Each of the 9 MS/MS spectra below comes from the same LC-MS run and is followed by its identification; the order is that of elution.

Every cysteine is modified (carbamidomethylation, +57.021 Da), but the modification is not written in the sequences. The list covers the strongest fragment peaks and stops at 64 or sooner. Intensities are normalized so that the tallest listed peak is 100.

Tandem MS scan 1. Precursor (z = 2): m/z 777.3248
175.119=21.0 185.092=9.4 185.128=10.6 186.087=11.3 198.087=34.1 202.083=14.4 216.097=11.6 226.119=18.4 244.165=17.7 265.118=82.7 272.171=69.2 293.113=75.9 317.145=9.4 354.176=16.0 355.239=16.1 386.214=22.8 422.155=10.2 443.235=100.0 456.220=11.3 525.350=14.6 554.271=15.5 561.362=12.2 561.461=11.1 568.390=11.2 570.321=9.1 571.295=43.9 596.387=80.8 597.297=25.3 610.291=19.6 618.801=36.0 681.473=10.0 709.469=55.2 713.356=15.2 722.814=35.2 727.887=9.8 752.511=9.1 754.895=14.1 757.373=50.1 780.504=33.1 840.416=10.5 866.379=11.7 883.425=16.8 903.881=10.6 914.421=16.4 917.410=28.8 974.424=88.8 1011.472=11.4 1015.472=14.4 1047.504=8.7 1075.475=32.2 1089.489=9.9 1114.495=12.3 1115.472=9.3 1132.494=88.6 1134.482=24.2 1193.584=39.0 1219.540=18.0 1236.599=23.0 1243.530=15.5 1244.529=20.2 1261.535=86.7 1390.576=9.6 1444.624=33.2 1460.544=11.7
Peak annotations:
  175.119 y1+
  186.087 int QG
  198.087 int GTG-H2O
  216.097 int GTG
  265.118 a2+
  293.113 b2+
  386.214 y3+
  422.155 b3+
  443.235 y4+
  554.271 y5-NH3+
  571.295 y5+
  757.373 y6+
  917.410 y7+
  974.424 y8+
  1075.475 y9+
  1115.472 y10-NH3+
  1132.494 y10+
  1243.530 y11-H2O+
  1244.529 y11-H2O+ 13C
  1261.535 y11+
  1390.576 y12+
Top candidate: YEQ[Deamidated]GTGCWQGPNR 99%
Calculated monoisotopic mass: 1552.6365 Da | Matched intensity: 50% | Species: Homo sapiens

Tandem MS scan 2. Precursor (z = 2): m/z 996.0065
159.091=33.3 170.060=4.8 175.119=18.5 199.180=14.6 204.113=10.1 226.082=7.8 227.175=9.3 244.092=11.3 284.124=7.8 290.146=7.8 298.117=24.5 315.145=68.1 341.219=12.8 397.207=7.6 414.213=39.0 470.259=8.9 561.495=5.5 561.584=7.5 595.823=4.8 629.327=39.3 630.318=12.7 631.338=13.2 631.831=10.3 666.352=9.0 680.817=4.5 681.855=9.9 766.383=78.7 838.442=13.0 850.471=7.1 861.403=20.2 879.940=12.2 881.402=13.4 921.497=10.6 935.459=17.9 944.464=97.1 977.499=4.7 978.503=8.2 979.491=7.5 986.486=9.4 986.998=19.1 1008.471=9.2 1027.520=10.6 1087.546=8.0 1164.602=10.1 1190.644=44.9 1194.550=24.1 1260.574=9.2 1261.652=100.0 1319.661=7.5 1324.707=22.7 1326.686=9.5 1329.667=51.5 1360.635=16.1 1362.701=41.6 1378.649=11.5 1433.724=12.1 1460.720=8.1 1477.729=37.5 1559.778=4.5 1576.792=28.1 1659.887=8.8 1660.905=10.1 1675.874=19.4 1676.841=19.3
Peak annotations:
  159.091 imm. W
  175.119 y1+
  199.180 int IL-CO
  227.175 int IL
  290.146 y2+
  298.117 b2-NH3+
  315.145 b2+
  414.213 b3+
  629.327 y5+
  631.338 y11++
  681.855 y12++
  766.383 y6+
  838.442 y15++
  881.402 y7+
  978.503 b9-H2O+
  979.491 b9-NH3+
  986.998 p-NH3++
  1164.602 y10+
  1261.652 y11+
  1362.701 y12+
  1477.729 y13+
  1559.778 y14-NH3+
  1576.792 y14+
  1675.874 y15+
Top candidate: WQVVDTPGILDHPLEDR isolated at M+1 90%
Calculated monoisotopic mass: 1988.9956 Da | Matched intensity: 53% | Species: Homo sapiens

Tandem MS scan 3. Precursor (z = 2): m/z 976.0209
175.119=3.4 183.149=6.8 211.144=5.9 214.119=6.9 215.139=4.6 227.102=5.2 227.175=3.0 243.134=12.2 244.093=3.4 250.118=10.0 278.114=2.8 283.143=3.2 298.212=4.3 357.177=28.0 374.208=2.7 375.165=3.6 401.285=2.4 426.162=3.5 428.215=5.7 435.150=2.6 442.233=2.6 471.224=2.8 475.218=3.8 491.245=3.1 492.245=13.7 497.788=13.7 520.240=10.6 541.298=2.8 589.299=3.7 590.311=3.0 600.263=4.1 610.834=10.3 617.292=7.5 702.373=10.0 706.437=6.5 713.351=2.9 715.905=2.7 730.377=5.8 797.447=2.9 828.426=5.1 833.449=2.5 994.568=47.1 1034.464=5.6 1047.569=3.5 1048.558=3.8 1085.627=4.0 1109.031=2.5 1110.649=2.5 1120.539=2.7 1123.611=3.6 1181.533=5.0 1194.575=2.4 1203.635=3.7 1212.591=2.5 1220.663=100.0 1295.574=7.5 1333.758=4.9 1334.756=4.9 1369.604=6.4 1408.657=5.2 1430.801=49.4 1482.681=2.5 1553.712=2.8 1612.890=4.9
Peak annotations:
  175.119 y1+
  183.149 int PI-CO
  211.144 int PI
  215.139 a2+
  227.102 int PE
  227.175 int LL
  243.134 b2+
  244.093 int EN
  250.118 int NY-CO
  278.114 int NY
  357.177 b3+
  374.208 int YPI
  375.165 int NYP
  401.285 y3+
  492.245 a4+
  497.788 y9++
  520.240 b4+
  589.299 a5+
  600.263 b5-NH3+
  610.834 y11++
  617.292 b5+
  713.351 b6-NH3+
  715.905 y13++
  730.377 b6+
  994.568 y9+
  1123.611 y10+
  1203.635 y11-NH3+
  1220.663 y11+
  1333.758 y12+
  1334.756 y12+ 13C
  1430.801 y13+
Top candidate: LENYPIPEPGPNEVLLR isolated at M+1 90%
Calculated monoisotopic mass: 1949.0258 Da | Matched intensity: 74% | Species: Homo sapiens

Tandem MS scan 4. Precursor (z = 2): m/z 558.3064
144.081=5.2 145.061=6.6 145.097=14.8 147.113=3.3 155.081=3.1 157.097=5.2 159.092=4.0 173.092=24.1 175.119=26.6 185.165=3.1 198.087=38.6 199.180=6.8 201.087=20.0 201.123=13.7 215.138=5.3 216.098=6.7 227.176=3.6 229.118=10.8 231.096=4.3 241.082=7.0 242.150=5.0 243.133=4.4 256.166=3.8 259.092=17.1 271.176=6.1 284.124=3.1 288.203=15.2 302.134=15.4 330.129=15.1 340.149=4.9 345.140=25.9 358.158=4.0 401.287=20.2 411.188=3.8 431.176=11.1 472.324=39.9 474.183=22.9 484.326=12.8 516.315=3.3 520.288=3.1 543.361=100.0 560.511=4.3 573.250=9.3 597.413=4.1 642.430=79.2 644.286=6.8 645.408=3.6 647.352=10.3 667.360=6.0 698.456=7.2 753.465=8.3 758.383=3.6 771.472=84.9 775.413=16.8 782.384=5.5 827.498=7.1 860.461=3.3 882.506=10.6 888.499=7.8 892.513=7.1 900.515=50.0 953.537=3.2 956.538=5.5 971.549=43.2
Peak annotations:
  145.061 b1+
  173.092 int AE-CO
  175.119 y1+
  198.087 b2-H2O+
  199.180 int LI-CO
  201.087 int AE
  201.123 int EV-CO
  216.098 b2+
  227.176 int LI
  229.118 int EV
  231.096 int EE-CO
  241.082 int EE-H2O
  242.150 int VAA
  256.166 int AAL
  259.092 int EE
  271.176 y2-NH3+
  288.203 y2+
  330.129 int AEE
  340.149 int EEV-H2O
  345.140 b3+
  358.158 int EEV
  401.287 y3+
  472.324 y4+
  474.183 b4+
  543.361 y5+
  573.250 b5+
  642.430 y6+
  644.286 b6+
  753.465 y7-H2O+
  771.472 y7+
  882.506 y8-H2O+
  900.515 y8+
  953.537 y9-H2O+
  971.549 y9+
Top candidate: [Carbamyl]-TAEEVAALIR 99%
Calculated monoisotopic mass: 1114.5982 Da | Matched intensity: 79% | Species: Homo sapiens

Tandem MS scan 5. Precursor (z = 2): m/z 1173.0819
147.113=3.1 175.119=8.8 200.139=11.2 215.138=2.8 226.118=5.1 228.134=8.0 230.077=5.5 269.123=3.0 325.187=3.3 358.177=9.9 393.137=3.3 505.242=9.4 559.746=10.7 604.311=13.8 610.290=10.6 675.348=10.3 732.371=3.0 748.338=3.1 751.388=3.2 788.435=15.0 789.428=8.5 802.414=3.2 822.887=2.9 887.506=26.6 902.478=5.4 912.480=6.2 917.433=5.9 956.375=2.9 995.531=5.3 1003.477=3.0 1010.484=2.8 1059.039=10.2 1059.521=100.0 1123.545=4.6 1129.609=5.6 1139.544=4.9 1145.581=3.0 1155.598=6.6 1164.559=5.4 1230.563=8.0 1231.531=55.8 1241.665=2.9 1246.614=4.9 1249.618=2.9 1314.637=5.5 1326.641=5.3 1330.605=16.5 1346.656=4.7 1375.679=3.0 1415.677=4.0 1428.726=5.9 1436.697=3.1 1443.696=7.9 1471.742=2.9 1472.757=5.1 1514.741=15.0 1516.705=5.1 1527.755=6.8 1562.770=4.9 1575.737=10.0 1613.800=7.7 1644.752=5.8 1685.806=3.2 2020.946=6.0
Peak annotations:
  147.113 y1+
  200.139 a2+
  226.118 int PQ
  228.134 b2+
  325.187 b3+
  358.177 int PPY
  505.242 int PPYF
  604.311 int PPYFV
  675.348 int PPYFVA
  732.371 b6+
  748.338 y6+
  902.478 b8+
  1059.521 y18++
  1164.559 p-NH3++
  1231.531 y10+
  1330.605 y11+
  1443.696 y12+
  1514.741 y13+
  1613.800 y14+
Top candidate: NIPPYFVALVPQEEELDDQ[Deamidated]K 85%; NIPPYFVALVPQ[Deamidated]EEELDDQK 5%
Calculated monoisotopic mass: 2344.1475 Da | Matched intensity: 53% | Species: Homo sapiens

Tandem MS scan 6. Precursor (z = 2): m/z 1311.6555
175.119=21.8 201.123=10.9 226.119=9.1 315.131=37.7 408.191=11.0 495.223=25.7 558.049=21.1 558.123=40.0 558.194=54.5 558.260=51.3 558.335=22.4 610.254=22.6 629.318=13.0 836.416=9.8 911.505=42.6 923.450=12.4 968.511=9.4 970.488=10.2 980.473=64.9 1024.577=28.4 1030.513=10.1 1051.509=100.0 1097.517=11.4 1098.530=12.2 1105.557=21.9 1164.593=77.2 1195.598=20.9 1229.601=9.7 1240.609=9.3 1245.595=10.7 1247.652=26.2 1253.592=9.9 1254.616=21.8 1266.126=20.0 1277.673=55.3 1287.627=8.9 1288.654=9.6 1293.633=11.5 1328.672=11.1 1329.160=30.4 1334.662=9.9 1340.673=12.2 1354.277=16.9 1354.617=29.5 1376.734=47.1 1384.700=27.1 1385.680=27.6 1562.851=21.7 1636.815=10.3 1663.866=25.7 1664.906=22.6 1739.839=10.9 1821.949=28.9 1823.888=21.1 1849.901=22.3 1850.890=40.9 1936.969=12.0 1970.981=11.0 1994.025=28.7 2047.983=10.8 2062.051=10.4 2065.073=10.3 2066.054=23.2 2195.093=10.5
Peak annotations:
  201.123 int SL
  315.131 b3+
  408.191 y3+
  495.223 y4+
  610.254 y5+
  836.416 y7+
  923.450 y8+
  980.473 y9+
  1051.509 y10+
  1164.593 y11+
  1277.673 y12+
  1376.734 y13+
  1562.851 y15+
  1663.866 y16+
  1821.949 y18+
  1936.969 y19+
  1994.025 y20+
  2065.073 y21+
Top candidate: AQDIEAGDGTTSVVIIAGSLLDSCTK isolated at M+1 90%
Calculated monoisotopic mass: 2620.2902 Da | Matched intensity: 40% | Species: Homo sapiens

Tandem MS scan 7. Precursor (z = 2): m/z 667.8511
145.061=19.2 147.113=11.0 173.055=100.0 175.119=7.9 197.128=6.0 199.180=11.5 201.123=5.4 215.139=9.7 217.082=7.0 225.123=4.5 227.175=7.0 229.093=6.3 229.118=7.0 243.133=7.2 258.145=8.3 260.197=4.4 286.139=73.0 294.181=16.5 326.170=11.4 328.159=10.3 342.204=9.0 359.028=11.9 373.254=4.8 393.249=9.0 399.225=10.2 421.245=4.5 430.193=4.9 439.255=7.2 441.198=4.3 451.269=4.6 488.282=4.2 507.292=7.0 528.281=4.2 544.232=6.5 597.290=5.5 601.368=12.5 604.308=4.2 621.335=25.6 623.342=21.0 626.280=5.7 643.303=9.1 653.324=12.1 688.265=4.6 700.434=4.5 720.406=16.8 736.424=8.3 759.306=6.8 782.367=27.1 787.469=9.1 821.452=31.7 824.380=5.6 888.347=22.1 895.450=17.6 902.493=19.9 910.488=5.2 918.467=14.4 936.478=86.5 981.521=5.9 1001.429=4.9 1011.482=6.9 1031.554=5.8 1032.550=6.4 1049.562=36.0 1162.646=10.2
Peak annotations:
  145.061 a1+
  147.113 y1+
  173.055 b1+
  199.180 int LL-CO
  201.123 int TV
  217.082 int DT
  227.175 int LL
  229.093 int NN
  229.118 int LD
  258.145 a2+
  286.139 b2+
  294.181 y2+
  328.159 int VNN
  342.204 int LLD
  393.249 y3+
  399.225 b3+
  430.193 int DTVN
  507.292 y4+
  597.290 b5-H2O+
  604.308 y5-NH3+
  621.335 y5+
  720.406 y6+
  821.452 y7+
  918.467 y8-H2O+
  936.478 y8+
  1031.554 y9-H2O+
  1032.550 y9-H2O+ 13C
  1049.562 y9+
  1162.646 y10+
Top candidate: [Carbamyl]-ELLDTVNNVFK 99%
Calculated monoisotopic mass: 1333.6878 Da | Matched intensity: 64% | Species: Homo sapiens

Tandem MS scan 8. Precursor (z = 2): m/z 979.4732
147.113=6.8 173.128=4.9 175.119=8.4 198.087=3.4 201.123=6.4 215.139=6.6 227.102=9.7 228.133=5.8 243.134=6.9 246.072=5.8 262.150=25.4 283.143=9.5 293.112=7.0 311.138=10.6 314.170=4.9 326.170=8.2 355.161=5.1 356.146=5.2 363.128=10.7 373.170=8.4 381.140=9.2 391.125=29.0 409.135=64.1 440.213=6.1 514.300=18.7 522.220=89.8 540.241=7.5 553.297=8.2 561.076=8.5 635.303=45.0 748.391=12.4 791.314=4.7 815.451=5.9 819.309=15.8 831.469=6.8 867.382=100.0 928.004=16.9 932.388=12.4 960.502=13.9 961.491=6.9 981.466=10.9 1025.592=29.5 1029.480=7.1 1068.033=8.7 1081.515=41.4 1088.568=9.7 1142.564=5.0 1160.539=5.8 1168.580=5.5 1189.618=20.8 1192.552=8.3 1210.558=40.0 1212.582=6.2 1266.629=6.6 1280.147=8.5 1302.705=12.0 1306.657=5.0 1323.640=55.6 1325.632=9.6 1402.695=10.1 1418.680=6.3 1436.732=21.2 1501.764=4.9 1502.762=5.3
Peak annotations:
  175.119 y1+
  215.139 int TL
  243.134 int LE
  246.072 b2+
  262.150 y2+
  293.112 int EY
  381.140 a3+
  391.125 b3-H2O+
  409.135 b3+
  522.220 b4+
  540.241 y4+
  635.303 b5+
  748.391 b6+
  867.382 y7+
  1081.515 y9+
  1192.552 y10-H2O+
  1210.558 y10+
  1323.640 y11+
  1436.732 y12+
Top candidate: [Carbamyl]-DSYLILETLPTEYDSR 99%
Calculated monoisotopic mass: 1956.9317 Da | Matched intensity: 59% | Species: Homo sapiens

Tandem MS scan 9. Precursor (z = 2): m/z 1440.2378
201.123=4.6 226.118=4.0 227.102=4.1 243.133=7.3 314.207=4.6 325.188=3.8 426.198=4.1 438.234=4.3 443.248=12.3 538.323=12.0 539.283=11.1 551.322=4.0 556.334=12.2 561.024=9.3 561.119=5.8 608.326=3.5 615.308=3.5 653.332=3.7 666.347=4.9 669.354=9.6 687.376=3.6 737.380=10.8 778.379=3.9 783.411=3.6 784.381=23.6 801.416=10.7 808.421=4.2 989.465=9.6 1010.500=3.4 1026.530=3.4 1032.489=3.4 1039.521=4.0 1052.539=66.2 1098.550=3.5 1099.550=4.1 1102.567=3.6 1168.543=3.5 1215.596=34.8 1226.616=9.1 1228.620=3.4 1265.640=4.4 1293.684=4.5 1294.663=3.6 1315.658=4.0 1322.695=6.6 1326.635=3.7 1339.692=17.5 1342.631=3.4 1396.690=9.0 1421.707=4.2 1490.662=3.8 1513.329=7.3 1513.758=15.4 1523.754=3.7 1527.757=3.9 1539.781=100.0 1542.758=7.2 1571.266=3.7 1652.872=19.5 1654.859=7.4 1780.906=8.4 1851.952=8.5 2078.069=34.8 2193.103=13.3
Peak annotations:
  201.123 b2+
  226.118 int PQ
  227.102 int PE
  243.133 int LE
  314.207 b3+
  325.188 int PQV
  426.198 int PEAQ
  438.234 y3+
  443.248 b4+
  538.323 b5-H2O+
  539.283 int PEAQL
  551.322 y4+
  556.334 b5+
  615.308 int PFAADL
  666.347 y5+
  669.354 b6-H2O+
  687.376 b6+
  737.380 y6+
  783.411 b7-H2O+
  784.381 b7-NH3+
  801.416 b7+
  808.421 y7+
  1010.500 b9-NH3+
  1039.521 y18++
  1052.539 y9+
  1098.550 b10+
  1099.550 b10+ 13C
  1215.596 y10+
  1226.616 b11+
  1339.692 b12+
  1539.781 y13+
  1652.872 y14+
  1780.906 y15+
  1851.952 y16+
  2078.069 y18+
Top candidate: TVLELMNPEAQLPQVYPFAADLYQK isolated at M+1 90%
Calculated monoisotopic mass: 2877.4623 Da | Matched intensity: 75% | Species: Homo sapiens

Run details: Sample species: Homo sapiens. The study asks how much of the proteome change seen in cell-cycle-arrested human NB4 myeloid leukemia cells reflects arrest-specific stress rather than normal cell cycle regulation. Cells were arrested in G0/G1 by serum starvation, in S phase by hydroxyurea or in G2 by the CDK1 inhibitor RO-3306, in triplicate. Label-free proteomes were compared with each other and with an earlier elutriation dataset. Conditions of this sample: strain: NB4; material: cells; medium: RPMI-1640; method: label-free nanoLC-MS/MS, Q Exactive, Top10 HCD. Enzyme: trypsin. Tandem mass spectra were obtained by HCD.